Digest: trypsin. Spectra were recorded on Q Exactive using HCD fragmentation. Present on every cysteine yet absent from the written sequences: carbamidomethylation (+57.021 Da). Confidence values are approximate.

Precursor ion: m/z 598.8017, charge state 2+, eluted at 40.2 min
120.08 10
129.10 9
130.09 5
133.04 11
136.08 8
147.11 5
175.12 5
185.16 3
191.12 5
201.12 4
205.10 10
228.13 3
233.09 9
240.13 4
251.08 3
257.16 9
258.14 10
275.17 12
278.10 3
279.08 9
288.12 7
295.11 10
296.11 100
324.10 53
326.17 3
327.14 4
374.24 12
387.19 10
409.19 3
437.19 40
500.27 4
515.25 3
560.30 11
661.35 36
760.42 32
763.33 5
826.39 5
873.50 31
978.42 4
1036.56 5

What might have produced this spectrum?
CYLVTGEVQK, 99%

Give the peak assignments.
y1 at 147.11, y2 at 275.17, y3 at 374.24, y5 at 560.30, y6 at 661.35, y7 at 760.42, y8 at 873.50, y9 at 1036.56, b2 at 324.10, b3 at 437.19, y1-H2O at 129.10, y1-NH3 at 130.09, y2-H2O at 257.16, y2-NH3 at 258.14, a1 at 133.04, a2 at 296.11, a3 at 409.19, int(VT) at 201.12, int(VQ) at 228.13, int(TGE) at 288.12, int(VTGE) at 387.19, imm(Y) at 136.08

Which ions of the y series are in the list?
y1, y2, y3, y5, y6, y7, y8 and y9.